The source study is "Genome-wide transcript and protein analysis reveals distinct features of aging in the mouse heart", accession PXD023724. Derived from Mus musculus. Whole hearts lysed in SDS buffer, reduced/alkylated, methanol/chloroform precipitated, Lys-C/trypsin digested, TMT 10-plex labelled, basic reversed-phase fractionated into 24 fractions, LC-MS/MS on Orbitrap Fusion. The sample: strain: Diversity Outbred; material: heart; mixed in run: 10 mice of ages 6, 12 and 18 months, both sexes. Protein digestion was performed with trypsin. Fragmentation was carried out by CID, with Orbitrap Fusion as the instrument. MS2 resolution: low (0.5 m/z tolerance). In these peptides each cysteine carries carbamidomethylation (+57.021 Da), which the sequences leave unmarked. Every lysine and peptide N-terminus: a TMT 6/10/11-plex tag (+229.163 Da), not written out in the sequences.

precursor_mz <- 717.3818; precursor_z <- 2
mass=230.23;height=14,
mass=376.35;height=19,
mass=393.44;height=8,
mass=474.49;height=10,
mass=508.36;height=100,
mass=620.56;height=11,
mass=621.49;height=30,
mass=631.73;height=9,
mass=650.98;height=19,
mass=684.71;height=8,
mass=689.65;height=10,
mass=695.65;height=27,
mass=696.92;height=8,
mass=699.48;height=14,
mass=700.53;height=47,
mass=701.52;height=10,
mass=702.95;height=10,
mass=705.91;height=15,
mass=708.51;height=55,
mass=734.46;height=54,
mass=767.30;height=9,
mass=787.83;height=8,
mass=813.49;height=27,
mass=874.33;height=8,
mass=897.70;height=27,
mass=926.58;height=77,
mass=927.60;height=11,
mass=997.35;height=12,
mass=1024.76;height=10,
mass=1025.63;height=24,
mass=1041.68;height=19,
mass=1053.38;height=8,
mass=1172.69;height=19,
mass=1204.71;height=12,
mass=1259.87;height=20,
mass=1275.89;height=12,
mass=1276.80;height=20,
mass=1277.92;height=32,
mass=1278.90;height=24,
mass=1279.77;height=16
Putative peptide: YDLIYQFSR
Conf.: 99%
Close rivals: -
Precursor error: -4.4 ppm
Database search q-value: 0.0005
From protein: Complement component C6 (C6, E9Q6D8)
Protein's organism: Mus musculus
Neutral mass: 1432.749 Da
Annotated peaks:
393.44  b1
508.36  b2
621.49  b3
700.53  y5
701.52  y5 isotope
708.51  precursor-H2O++
734.46  b4
813.49  y6
897.70  b5
926.58  y7
927.60  y7 isotope
1025.63  b6
1041.68  y8
1172.69  b7
1259.87  b8